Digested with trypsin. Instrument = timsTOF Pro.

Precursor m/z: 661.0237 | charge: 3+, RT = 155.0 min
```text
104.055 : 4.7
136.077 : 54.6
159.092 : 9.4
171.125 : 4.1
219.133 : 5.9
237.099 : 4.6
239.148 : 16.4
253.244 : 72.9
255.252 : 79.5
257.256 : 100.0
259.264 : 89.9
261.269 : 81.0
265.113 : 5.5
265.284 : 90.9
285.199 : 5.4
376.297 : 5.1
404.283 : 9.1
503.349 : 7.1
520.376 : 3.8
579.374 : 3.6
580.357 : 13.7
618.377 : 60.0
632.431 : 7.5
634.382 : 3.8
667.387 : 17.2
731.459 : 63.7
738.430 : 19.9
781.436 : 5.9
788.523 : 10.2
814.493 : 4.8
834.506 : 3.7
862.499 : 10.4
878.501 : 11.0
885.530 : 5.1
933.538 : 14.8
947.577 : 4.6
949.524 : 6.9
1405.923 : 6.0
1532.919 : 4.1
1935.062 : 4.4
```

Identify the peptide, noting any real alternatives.
(+304.21)-VVDLMAYM(+15.99)ASK(+304.21)E 95%

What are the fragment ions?
imm(M) 104.055
imm(Y) 136.077
b1 404.283
b2 503.349
y2 580.357
b3 618.377
y3 667.387
b4 731.459
y4 738.430
a5 834.506
b5 862.499
b6 933.538

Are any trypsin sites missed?
After K11; 1 in total.

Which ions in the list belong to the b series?
b1, b2, b3, b4, b5 and b6.

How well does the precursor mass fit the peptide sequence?
Expected m/z 661.0258; deviation -3.3 ppm.

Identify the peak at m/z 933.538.
The ion b6 accounts for m/z 933.538: the first 6 residues (VVDLMA), charge 1+.